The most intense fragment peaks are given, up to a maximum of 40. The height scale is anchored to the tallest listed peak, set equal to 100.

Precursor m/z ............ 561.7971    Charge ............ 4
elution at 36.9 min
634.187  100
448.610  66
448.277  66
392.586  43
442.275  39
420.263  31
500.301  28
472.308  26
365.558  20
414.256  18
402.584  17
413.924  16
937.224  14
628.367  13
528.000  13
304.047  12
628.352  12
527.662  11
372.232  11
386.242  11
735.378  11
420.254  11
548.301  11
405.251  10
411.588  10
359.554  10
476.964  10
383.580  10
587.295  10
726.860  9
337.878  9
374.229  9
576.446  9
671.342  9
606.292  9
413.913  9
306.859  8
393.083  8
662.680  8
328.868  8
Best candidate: MRLVQFQAPHLEEPHLGLE (strong)
PTMs: none
Formula: C101H158N28O28S
Calculated mass: 2243.1521 Da
Intensity explained: 14%
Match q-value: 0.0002
Organism: Mus musculus
Precursor neutral mass: 2243.159 Da
Peak annotations:
472.308 → a4
500.301 → b4
587.295 → y10^2
628.367 → b5
671.342 → y12^2
726.860 → y13-NH3^2
735.378 → y13^2

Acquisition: The sample material stems from Mus musculus. No protease step here; the peptides were measured undigested. Instrument of acquisition: timsTOF HT.